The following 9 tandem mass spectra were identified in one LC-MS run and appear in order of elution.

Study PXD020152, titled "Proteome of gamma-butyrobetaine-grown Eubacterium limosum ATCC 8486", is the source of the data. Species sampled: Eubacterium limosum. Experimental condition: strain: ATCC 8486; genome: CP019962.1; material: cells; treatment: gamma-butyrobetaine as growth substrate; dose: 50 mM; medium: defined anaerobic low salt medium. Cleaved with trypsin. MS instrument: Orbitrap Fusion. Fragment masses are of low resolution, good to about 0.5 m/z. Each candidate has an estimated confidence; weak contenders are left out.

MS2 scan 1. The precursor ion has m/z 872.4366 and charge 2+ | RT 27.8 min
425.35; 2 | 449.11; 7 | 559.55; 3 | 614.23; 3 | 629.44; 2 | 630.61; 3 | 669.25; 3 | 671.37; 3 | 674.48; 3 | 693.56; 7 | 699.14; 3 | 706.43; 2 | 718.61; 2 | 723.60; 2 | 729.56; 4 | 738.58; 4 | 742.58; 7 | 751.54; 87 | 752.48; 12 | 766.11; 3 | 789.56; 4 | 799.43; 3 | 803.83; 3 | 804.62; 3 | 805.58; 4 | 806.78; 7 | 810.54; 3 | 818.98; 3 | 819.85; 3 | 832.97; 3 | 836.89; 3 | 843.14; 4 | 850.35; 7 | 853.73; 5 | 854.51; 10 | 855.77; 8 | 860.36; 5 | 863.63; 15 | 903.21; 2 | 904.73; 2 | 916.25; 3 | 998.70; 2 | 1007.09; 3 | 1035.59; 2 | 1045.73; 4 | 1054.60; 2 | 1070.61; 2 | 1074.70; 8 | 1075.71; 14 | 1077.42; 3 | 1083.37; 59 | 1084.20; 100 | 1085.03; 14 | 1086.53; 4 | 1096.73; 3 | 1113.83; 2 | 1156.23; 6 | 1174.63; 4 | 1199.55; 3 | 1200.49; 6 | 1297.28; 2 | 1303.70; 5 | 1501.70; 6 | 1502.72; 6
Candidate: LEPTEEELEEEIKR
Confidence: secure
Precursor mass error: +0.7 ppm | Protein match: Trigger factor (tig, A0ABT5UNS9)
Annotation:
y12++ 751.54
prec-H2O++ 863.63
y12 1501.70
y12 13C 1502.72
y10 1303.70
y9 1174.63
b10 1199.55
a6 671.37
y5 674.48
b9 1070.61

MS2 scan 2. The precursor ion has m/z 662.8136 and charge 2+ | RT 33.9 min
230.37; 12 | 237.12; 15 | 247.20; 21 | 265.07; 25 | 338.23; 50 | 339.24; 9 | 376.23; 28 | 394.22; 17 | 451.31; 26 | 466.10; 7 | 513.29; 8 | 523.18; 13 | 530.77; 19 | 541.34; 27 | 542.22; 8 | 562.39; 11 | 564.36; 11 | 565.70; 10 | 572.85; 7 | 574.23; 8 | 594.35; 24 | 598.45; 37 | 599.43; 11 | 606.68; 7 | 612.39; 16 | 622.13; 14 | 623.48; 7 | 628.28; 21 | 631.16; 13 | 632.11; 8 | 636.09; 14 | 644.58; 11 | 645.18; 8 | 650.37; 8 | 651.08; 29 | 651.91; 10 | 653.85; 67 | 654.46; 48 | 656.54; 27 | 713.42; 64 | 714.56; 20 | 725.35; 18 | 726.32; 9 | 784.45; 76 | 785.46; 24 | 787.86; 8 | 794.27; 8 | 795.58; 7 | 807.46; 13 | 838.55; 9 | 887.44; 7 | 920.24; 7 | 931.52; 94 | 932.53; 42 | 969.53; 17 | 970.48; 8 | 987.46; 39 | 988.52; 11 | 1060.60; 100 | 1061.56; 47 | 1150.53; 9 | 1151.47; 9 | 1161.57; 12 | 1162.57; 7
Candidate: YTEFADFLYR
Confidence: secure
Precursor mass error: -0.7 ppm
Annotation:
y8 1060.60
y7 931.52
y6 784.45
prec-H2O++ 653.85
y5 713.42
y2 338.23
y8 13C 1061.56
y7 13C 932.53
b8 987.46
y4 598.45
b3-H2O 376.23
b4 541.34
y3 451.31
b2 265.07
b5-H2O 594.35
y6 13C 785.46
b2-H2O 247.20
y5 13C 714.56
y8++ 530.77
b3 394.22
b8-H2O 969.53
b5 612.39
a2 237.12
b4-H2O 523.18
y9 1161.57
y4 13C 599.43
b8 13C 988.52
b9 1150.53
b8-H2O 13C 970.48
a4 513.29
b4 13C 542.22
y9 13C 1162.57

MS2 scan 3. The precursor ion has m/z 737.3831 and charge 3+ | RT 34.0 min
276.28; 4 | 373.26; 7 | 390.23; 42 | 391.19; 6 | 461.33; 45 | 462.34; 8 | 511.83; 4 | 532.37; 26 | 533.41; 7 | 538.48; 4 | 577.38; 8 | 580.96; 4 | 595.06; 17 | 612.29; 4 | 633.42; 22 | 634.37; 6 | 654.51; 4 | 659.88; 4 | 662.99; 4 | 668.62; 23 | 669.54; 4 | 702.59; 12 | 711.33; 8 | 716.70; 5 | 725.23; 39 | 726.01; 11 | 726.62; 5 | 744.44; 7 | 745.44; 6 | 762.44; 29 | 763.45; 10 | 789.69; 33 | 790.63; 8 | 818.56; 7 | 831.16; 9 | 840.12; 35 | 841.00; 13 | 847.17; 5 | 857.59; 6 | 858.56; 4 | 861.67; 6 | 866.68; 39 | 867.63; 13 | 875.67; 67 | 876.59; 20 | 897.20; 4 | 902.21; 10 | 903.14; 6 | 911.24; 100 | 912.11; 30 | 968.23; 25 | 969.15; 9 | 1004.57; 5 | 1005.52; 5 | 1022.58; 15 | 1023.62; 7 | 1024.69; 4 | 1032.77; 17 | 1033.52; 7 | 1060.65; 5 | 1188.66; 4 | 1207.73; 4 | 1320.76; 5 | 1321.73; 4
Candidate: KEGYVQIQEIFLETAANEK
Confidence: secure
Precursor mass error: +0.4 ppm | Protein match: Rubrerythrin family protein (B2M23_00375, A0AAC9QQV6)
Annotation:
b16++ 911.24
b15++ or y8 875.67
y4 461.33
y3 390.23
b12++ 725.23
b15-H2O++ or y15++ 866.68
b14++ 840.12
b13++ 789.69
y7 762.44
y5 532.37
b17++ or y17-H2O++ 968.23
b11++ 668.62
y6 633.42
b18++ or y18-H2O++ 1032.77
b10++ 595.06
y9 1022.58
b16-H2O++ 902.21
y7 13C 763.45
b14-H2O++ 831.16
b5 577.38
y4 13C 462.34
y5 13C 533.41
b7 818.56
y3-NH3 373.26
y8-H2O 857.59
y3 13C 391.19
y6 13C 634.37
y9-NH3 1005.52
y9-H2O 1004.57
y8-H2O 13C 858.56
y2 276.28
y9++ 511.83
b10 1188.66
b9++ 538.48

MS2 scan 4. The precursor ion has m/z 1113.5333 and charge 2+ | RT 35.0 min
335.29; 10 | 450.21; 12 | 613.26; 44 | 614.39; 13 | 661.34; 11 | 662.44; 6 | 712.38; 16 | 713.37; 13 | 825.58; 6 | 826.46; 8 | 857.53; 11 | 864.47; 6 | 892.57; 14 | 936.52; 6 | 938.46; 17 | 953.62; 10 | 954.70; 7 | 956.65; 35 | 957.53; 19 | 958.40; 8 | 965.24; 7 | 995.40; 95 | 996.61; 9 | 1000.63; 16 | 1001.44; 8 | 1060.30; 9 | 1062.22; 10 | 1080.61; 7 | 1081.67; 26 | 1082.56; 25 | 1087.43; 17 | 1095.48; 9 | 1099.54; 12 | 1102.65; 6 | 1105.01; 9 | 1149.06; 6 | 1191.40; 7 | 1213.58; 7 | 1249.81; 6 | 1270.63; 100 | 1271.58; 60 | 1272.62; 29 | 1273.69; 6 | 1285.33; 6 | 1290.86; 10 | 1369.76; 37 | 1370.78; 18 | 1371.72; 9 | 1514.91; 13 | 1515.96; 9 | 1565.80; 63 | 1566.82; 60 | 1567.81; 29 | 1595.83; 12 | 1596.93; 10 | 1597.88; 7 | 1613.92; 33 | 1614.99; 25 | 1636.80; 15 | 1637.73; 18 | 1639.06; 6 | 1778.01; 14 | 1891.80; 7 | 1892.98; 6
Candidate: LLSEM(+15.99)APVVGMEQLVYDC(+57.02)R
Confidence: secure
Precursor mass error: -0.4 ppm
Annotation:
y10 1270.63
y13 1565.80
y10 13C 1271.58
y13 13C 1566.82
y4 613.26
y11 1369.76
b9 956.65
b15 1613.92
b15 13C 1614.99
y8 1082.56
b9 13C 957.53
y14 13C 1637.73
y11 13C 1370.78
y5 712.38
y17++ 1000.63
y14 1636.80
y15++ 892.57
b14 1514.91
y4 13C 614.39
b15-H2O 1595.83
y3 450.21
b8 857.53
b6 661.34
y2 335.29
y7 953.62
b15-H2O 13C 1596.93
b14 13C 1515.96
y9 1213.58
y7 13C 954.70
y7-NH3 936.52
b6 13C 662.44
y6 825.58
b12 1273.69

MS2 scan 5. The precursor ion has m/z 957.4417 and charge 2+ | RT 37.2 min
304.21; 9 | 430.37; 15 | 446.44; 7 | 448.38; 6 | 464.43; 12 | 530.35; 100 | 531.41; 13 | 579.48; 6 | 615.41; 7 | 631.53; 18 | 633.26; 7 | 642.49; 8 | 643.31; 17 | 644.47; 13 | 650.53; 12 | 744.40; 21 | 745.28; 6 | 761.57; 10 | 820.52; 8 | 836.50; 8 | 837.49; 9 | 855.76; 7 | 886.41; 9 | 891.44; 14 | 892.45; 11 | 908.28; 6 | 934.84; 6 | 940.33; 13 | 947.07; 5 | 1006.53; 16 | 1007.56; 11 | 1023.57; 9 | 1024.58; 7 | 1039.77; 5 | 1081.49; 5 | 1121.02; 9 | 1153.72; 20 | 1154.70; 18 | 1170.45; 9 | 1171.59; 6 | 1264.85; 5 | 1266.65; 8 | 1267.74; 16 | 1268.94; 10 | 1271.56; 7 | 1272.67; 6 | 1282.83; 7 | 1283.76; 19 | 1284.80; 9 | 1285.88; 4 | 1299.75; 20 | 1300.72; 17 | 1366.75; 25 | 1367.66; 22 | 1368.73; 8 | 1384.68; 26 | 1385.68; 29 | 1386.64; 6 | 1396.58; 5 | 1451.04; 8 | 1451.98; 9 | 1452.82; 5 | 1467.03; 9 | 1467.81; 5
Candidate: FGGPC(+57.02)EIFDFTLPEER
Confidence: secure
Precursor mass error: +1.2 ppm | Protein match: Ferredoxin (B2M23_18370, A0AAC9W4P8)
Annotation:
y4 530.35
b12 1384.68
b12-H2O 1366.75
b12-H2O 13C 1367.66
y6 744.40
y9 1153.72
y9 13C 1154.70
y5 643.31
y8 1006.53
y7 891.44
y4 13C 531.41
y8 13C 1007.56
b7 761.57
b9 1023.57
b10 1170.45
y2 304.21
y10 1266.65
y14++ 855.76
b9 13C 1024.58
b11 1271.56
b11 13C 1272.67
b10 13C 1171.59
y6 13C 745.28
b8 908.28

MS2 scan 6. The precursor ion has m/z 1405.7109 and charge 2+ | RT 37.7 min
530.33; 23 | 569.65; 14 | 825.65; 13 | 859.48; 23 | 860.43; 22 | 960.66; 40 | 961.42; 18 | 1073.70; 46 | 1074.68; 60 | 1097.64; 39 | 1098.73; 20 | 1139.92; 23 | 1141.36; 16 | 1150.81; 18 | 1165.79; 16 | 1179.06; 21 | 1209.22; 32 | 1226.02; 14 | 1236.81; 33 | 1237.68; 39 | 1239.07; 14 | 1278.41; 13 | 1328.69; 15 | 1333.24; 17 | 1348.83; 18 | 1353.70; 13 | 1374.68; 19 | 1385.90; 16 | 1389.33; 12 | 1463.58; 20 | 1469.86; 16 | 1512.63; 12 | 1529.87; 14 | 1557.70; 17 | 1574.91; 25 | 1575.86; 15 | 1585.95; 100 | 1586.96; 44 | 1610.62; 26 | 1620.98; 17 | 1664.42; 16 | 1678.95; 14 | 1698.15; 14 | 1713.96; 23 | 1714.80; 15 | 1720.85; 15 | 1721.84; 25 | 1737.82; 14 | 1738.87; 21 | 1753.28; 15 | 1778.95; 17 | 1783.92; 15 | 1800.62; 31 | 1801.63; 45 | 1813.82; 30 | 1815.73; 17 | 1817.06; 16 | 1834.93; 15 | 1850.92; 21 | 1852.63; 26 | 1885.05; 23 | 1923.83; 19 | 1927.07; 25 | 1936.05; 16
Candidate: AALQAINSDNVQGEYYLTDTIEILR
Confidence: probable
Precursor mass error: -2.2 ppm | Protein match: Bifunctional protein GlmU (glmU, A0AAC9QTF8)
Annotation:
y13 1585.95
y9 1073.70
y13 13C 1586.96
y8 960.66
b11 1097.64
y10 1236.81
y16 1927.07
b15 1574.91
y7 859.48
y14 1713.96
y4 530.33
b17 1850.92
b11 13C 1098.73
b16-NH3 1720.85
y14 13C 1714.80
b15 13C 1575.86
b16 1737.82
y22++ 1278.41

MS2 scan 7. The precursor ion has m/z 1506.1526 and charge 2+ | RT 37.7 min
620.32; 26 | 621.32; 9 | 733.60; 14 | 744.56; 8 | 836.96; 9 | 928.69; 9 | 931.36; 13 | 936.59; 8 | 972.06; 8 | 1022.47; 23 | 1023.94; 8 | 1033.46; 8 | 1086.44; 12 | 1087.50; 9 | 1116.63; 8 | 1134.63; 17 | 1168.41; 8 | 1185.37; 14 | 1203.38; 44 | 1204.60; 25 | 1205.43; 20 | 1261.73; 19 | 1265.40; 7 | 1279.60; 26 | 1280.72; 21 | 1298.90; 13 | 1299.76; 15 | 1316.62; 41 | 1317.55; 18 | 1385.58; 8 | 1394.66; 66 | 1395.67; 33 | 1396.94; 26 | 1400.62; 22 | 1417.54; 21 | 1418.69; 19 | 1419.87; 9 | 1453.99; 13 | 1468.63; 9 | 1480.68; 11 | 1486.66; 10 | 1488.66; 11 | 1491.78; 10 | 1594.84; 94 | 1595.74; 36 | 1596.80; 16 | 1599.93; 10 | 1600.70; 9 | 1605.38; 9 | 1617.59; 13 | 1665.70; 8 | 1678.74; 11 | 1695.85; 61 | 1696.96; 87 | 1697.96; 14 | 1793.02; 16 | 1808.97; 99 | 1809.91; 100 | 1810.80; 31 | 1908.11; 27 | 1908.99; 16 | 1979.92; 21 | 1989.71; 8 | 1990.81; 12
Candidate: YGFDC(+57.02)ETC(+57.02)AVLTSIDEQSSDIAMGVDK
Confidence: secure
Precursor mass error: +0.8 ppm | Protein match: S-adenosylmethionine synthase (metK, A0AAC9QVN8)
Annotation:
y17 13C 1809.91
y17 1808.97
y15 1594.84
y13 1394.66
y16 1695.85
b10 1203.38
b11 1316.62
y15 13C 1595.74
y13 13C 1395.67
y18 1908.11
y6 620.32
y12 1279.60
y10 1022.47
b12 1417.54
y12 13C 1280.72
b12 13C 1418.69
b11 13C 1317.55
y18 13C 1908.99
y7 733.60
b10-H2O or y22++ 1185.37
b14 1617.59
b9-H2O 1086.44
y16-NH3 1678.74
b13-H2O 1486.66
b9-H2O 13C 1087.50
y6 13C 621.32
b8 1033.46
b17 1989.71
y23++ 1265.40

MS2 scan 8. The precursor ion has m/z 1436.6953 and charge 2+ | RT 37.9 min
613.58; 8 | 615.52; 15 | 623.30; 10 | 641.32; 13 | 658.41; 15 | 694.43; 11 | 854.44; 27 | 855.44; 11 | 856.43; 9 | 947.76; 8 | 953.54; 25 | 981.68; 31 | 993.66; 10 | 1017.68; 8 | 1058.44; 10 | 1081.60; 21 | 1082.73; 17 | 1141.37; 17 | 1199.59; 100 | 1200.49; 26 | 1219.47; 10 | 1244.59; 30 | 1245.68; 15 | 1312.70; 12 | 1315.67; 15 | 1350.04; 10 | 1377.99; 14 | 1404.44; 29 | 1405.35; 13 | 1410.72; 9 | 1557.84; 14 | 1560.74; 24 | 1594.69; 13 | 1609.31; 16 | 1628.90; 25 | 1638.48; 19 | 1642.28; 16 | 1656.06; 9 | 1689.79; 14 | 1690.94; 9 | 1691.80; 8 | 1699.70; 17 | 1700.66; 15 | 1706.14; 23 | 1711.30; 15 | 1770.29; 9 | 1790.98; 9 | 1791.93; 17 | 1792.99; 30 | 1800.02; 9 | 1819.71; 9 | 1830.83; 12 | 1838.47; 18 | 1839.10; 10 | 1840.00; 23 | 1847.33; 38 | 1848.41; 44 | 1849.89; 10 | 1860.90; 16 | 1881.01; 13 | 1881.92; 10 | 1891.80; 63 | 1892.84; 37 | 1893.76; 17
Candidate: ATEENIPIITTEMNAYQVC(+57.02)TFLGEK
Confidence: probable
Precursor mass error: +3.1 ppm
Annotation:
y16 1891.80
y16 13C 1892.84
b9 981.68
y10 1244.59
y7 854.44
b15 1628.90
y8 953.54
y13 1560.74
y9 1081.60
b16 1791.93
y10 13C 1245.68
b6 658.41
y11 1315.67
y14 1689.79
b14 1557.84
b6-NH3 641.32
b12 1312.70
y6 694.43
y7 13C 855.44
y14 13C 1690.94
y15 1790.98

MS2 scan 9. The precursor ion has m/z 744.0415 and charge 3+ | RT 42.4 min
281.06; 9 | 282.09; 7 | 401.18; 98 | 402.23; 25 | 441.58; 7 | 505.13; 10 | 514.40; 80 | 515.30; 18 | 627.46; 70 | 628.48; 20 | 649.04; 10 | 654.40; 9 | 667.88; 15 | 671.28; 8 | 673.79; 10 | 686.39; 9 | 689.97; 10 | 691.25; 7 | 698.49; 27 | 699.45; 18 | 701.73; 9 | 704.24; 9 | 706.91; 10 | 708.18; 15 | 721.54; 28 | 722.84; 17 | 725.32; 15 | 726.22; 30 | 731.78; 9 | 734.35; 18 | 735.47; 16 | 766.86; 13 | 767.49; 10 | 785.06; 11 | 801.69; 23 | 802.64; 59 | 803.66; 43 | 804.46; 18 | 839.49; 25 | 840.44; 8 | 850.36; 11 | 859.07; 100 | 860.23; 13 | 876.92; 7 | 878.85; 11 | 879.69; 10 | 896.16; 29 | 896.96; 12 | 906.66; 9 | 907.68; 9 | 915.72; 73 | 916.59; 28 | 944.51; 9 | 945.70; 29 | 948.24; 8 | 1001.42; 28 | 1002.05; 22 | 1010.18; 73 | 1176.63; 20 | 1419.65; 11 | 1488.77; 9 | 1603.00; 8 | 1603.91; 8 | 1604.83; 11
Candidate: DINMETVMELGADLAILPER
Confidence: secure
Precursor mass error: +0.3 ppm
Annotation:
b16++ 859.07
y3 401.18
y4 514.40
b17++ 915.72
y5 627.46
b15++ 802.64
y6 698.49
y3 13C 402.23
b10 1176.63
y5 13C 628.48
y4 13C 515.30
b14++ 766.86
b13 1419.65
y12++ 649.04
b6 704.24
b6-H2O 686.39
y17++ 944.51
b17-H2O++ 906.66